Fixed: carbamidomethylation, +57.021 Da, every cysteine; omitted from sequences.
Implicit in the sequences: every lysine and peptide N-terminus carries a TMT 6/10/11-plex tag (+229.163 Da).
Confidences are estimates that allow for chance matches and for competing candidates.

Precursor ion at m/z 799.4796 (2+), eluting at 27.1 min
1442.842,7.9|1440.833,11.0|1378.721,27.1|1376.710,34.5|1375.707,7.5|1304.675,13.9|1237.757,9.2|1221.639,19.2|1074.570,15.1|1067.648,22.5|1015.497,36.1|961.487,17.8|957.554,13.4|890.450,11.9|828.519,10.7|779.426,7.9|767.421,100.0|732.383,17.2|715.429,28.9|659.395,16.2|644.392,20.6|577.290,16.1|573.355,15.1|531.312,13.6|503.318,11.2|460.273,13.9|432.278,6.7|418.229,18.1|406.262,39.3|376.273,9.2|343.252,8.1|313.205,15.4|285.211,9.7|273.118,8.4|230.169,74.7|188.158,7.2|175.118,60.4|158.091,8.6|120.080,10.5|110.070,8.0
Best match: MGLPISLVVAVNR [0.90]
Mods: only the fixed ones
Elemental formula: C69[13C]4H129N18[15N]O18S
Bonds covered: 4 of 12
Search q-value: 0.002
Stretches of unproven order: P4-N12
Ions assigned: 158.091: y1-NH3, 175.118: y1, 230.169: intact tag, 418.229: b2, 503.318: a3, 531.312: b3, 1067.648: y10, 1237.757: y12
Likely also present: M[Oxidation]FLAALESSLDR/2 at m/z 799.42, with 577.290: y5, 779.426: b5, 890.450: y8, 961.487: y9, 1074.570: y10, 1221.639: y11

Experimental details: Protein cleavage by trypsin. MS2 fragmentation method: HCD.